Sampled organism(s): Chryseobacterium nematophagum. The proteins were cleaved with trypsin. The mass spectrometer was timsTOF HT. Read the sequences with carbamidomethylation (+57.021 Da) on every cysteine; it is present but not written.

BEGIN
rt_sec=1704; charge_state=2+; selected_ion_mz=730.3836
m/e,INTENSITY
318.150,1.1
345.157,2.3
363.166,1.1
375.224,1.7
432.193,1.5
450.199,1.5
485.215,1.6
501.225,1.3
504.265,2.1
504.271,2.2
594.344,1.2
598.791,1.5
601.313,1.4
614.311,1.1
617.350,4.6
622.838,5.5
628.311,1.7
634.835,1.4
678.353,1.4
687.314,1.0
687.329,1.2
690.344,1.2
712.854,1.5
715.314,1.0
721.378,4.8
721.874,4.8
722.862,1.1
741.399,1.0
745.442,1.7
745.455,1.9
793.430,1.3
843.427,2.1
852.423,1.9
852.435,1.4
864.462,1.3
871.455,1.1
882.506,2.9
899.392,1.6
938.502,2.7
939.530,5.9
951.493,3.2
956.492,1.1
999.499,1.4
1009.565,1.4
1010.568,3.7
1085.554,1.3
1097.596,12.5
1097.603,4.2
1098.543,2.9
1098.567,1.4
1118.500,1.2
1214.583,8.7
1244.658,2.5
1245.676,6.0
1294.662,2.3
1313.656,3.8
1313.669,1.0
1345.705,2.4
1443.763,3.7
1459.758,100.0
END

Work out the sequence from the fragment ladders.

The precursor m/z of 730.3836 at charge 2+ translates to a neutral mass of 1458.753 Da.

Beginning at water plus a proton (19.018), read the y ions from the C-terminus:
y ion 375.224: +356.206 = residues not identified by this step
y ion 504.265: +129.041 = E
y ion 617.350: +113.085 = L/I
y ion 745.442: +128.092 = K
y ion 882.506: +137.064 = H
y ion 939.530: +57.024 = G
y ion 1010.568: +71.038 = A
y ion 1097.596: +87.028 = S
y ion 1244.658: +147.062 = F
y ion 1345.705: +101.047 = T
Intact peptide (MH+) less the final y ion: 114.05 = N

b ladder, starting at 1.007 for a proton, read from the N-terminus:
b ion 363.166: +362.159 = residues not identified by this step
b ion 450.199: +87.033 = S
b ion 715.314: +265.115 = tentatively H + Q, order unknown
b ion 843.427: +128.113 = K
b ion 956.492: +113.065 = L/I
b ion 1085.554: +129.062 = E
b ion 1214.583: +129.029 = E
b ion 1313.656: +99.073 = V
What remains between the final b ion and the whole peptide (MH+, less water)? 128.09 = K

The spectrum is assigned to NTFSAGHKIEEVK, calculated mass 1458.747 Da. The ladders do not distinguish L from I.

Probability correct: 99%
Ions assigned: parent at 1459.758, y10 at 1097.596, b11 at 1214.583, y8 at 939.530, y11++ at 622.838, parent-NH3++ at 721.874, parent-H2O++ at 721.378, y5 at 617.350, b12 at 1313.656, y9 at 1010.568, y7 at 882.506, b9-H2O at 938.502, y11 at 1244.658, y12 at 1345.705, b3-H2O at 345.157, y4 at 504.265, b8 at 843.427, y6 at 745.442, y3 at 375.224, b4 at 450.199, b4-H2O at 432.193, b11-H2O++ at 598.791, b10 at 1085.554, b9 at 956.492, b3 at 363.166, y11-NH3++ at 614.311, b7 at 715.314